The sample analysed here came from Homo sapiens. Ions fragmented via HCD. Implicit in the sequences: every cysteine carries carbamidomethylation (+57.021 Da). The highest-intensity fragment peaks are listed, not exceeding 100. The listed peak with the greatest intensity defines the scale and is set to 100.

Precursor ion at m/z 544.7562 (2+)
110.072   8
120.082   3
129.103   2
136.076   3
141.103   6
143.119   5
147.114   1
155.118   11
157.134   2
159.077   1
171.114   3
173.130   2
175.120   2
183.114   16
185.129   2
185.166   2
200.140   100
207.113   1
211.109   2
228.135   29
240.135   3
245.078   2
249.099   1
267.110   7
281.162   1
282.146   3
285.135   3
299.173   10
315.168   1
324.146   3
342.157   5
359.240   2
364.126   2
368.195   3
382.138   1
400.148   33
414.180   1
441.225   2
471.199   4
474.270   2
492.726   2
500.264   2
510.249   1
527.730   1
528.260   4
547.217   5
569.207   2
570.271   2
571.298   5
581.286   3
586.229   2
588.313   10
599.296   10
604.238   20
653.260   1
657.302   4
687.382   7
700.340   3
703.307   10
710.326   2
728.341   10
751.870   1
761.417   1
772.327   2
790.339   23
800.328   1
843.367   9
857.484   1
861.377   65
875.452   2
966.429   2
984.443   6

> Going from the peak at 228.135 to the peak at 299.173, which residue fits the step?
The difference is 71.038, which corresponds to alanine (A), residue mass 71.037.

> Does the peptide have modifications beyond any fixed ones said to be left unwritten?
No, nothing to report.

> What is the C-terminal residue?
Aspartate (D).

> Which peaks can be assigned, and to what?
- y3, 400.148
- y4, 547.217
- y5, 604.238
- y6, 703.307
- y7, 790.339
- y8, 861.377
- b2, 228.135
- b3, 299.173
- y2-H2O, 245.078
- y3-H2O, 382.138
- y5-H2O, 586.229
- y7-H2O, 772.327
- y8-H2O, 843.367
- b2-NH3, 211.109
- b3-H2O, 281.162
- b3-NH3, 282.146
- b4-H2O, 368.195
- a2, 200.140
- internal-IA-CO, 157.134
- internal-AS, 159.077
- internal-IA, 185.129
- internal-HE-H2O, 249.099
- internal-HE, 267.110
- internal-FH, 285.135
- internal-ASVG, 315.168
- internal-GFH, 342.157
- internal-FHE, 414.180
- internal-VGFH, 441.225
- internal-GFHE, 471.199
- imm(H), 110.072
- imm(F), 120.082

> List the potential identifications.
NIASVGFHED, probability 99%

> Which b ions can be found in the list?
b2 and b3.

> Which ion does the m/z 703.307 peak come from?
m/z 703.307 is identified as y6, representing the last 6 residues (VGFHED), charge 1+.